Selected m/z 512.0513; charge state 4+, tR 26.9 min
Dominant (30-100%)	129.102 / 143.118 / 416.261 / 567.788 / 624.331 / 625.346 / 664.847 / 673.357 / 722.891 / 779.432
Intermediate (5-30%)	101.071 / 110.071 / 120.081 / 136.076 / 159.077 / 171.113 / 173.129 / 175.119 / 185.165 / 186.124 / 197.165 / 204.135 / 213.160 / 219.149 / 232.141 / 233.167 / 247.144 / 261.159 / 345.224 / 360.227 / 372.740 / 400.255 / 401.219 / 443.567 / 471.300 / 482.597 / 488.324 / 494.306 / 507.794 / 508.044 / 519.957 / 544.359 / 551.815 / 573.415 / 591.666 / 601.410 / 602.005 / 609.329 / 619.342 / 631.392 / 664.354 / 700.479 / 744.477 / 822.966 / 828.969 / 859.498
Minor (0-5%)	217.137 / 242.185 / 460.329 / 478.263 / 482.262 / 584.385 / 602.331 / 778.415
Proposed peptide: KIFVIVQDDKDLSKAIGR [near certain]
PTMs: none
Elemental formula: C92H157N25O27
Monoisotopic mass: 2044.1681 Da
Mass error: +3.9 ppm
Measured neutral mass: 2044.176 Da
Annotation: imm Q at 101.071, imm F at 120.081, internal-IG-CO at 143.118, internal-IG at 171.113, y1 at 175.119, internal-VI-CO at 185.165, b3-H2O²⁺ at 186.124, internal-VI at 213.160, internal-FV-CO at 219.149, y2 at 232.141, internal-IF-CO at 233.167, b2 at 242.185, internal-FV at 247.144, internal-IF at 261.159, y3 at 345.224, internal-IFV at 360.227, y7²⁺ at 372.740, internal-LSKA at 400.255, y4 at 416.261, a4 at 460.329, b4-NH3 at 471.300, y13³⁺ at 482.262, y13³⁺ M+1 at 482.597, b4 at 488.324, y9²⁺ at 494.306, precursor-NH3⁴⁺ at 507.794, precursor-NH3⁴⁺ M+1 at 508.044, y14³⁺ at 519.957, y5 at 544.359, y10²⁺ at 551.815, a5 at 573.415, b5-NH3 at 584.385, b5 at 601.410, y16³⁺ at 602.005, y11²⁺ at 609.329, y6 at 631.392, y12-H2O²⁺ at 664.354, y12-NH3²⁺ at 664.847, y12²⁺ at 673.357, b6 at 700.479, y13²⁺ at 722.891, y7 at 744.477, y14²⁺ at 779.432, y15²⁺ at 828.969, y8 at 859.498

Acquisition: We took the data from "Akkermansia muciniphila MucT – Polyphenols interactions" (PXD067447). Material from Akkermansia muciniphila ATCC BAA-835 was analysed. Digestion protease: trypsin. Which instrument and fragmentation? Orbitrap Exploris 480 and HCD.